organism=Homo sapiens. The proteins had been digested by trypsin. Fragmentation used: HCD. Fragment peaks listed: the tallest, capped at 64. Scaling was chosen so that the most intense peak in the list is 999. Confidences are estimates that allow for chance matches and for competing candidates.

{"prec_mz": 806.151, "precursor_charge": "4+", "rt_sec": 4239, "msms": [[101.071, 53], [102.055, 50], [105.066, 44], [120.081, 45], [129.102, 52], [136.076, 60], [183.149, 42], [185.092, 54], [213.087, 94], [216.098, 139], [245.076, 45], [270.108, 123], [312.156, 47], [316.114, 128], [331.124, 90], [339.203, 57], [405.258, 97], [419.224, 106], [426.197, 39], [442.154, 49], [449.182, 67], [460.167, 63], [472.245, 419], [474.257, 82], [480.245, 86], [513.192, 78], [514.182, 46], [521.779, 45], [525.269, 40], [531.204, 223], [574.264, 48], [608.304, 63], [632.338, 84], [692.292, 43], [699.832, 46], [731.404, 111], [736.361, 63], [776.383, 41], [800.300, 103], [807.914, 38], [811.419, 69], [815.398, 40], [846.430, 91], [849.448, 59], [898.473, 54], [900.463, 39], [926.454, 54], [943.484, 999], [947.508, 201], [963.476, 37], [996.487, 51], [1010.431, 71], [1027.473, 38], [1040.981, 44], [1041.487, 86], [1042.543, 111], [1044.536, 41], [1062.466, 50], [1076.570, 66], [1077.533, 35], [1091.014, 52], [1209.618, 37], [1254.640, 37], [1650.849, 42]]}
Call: SQDEAPGDPIQQLNLKGC[Carbamidomethyl]EVVPDVNVSGQK
ID confidence: 90%
Close rivals: n/a
Modified residues: carbamidomethylation on C18; Monoisotopic mass: 3220.5670 Da; Share of listed intensity explained: 69%; Protein: Fermitin family homolog 3 (FERMT3, Q86UX7); Position in protein: 390-419; Organism: Homo sapiens; Precursor neutral mass: 3220.575 Da
Fragment assignments: 101.071 (imm Q), 102.055 (imm E), 129.102 (y1-H2O+), 185.092 (int DP-CO), 213.087 (int DP), 216.098 (b2+), 245.076 (int DE), 270.108 (int PGD), 312.156 (int VPD), 316.114 (int DEA), 331.124 (b3+), 339.203 (int PIQ), 419.224 (y4+), 426.197 (int PDVN), 442.154 (b4-H2O+), 460.167 (b4+), 472.245 (y9++), 480.245 (int PGDPI), 513.192 (b5-H2O+), 514.182 (b5-NH3+), 521.779 (y10++), 525.269 (int PDVNV), 531.204 (b5+), 608.304 (int PGDPIQ), 632.338 (y6+), 731.404 (y7+), 800.300 (b8+), 846.430 (y8+), 926.454 (y9-NH3+), 943.484 (y9+), 1040.981 (b19++), 1041.487 (b19++ isotope), 1042.543 (y10+)